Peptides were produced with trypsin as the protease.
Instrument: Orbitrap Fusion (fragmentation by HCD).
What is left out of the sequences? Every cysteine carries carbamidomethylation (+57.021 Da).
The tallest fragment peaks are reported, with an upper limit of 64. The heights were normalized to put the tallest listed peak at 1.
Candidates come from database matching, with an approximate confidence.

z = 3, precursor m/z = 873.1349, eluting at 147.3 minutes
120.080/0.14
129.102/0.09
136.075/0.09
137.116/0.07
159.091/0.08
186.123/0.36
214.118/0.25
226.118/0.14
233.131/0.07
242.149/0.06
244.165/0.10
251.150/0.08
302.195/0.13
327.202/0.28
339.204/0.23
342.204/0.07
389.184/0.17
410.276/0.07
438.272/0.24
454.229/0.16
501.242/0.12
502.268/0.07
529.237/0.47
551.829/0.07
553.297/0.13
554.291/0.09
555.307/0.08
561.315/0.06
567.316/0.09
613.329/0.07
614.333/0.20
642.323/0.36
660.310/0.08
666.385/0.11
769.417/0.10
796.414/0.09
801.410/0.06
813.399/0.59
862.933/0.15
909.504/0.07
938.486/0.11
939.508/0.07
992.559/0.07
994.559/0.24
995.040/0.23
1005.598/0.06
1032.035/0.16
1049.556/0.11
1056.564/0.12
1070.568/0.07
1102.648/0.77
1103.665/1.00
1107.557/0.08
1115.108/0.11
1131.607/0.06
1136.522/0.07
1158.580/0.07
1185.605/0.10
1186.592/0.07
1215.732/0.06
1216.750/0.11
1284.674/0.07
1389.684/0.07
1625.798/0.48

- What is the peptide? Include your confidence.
  M[+15.9949]LQIQPEK[+8.0142]DIIVEFIK[+8.0142]NEDFK[+8.0142]
Certainty: 99%

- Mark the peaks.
  120.080 (Imm-F) | 137.116 (y(1)-H2O) | 233.131 (a(2)) | 302.195 (y(2)) | 339.204 (int(IQP)) | 342.204 (int(DII)) | 389.184 (b(3)) | 438.272 (b(4)-CH4SO) | 502.268 (b(4)) | 529.237 (y(4)-NH3) | 554.291 (b(9) 2+) | 660.310 (y(5)) | 796.414 (y(6)) | 909.504 (y(7)) | 1049.556 (y(17)-H2O 2+) | 1056.564 (y(8)) | 1107.557 (b(9)) | 1115.108 (y(18) 2+) | 1185.605 (y(9)) | 1284.674 (y(10))

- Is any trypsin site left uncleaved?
  Count: 0.

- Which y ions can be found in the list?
  y2, y5, y6, y7, y8, y9, y10 and y18.

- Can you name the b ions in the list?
  b3, b4 and b9.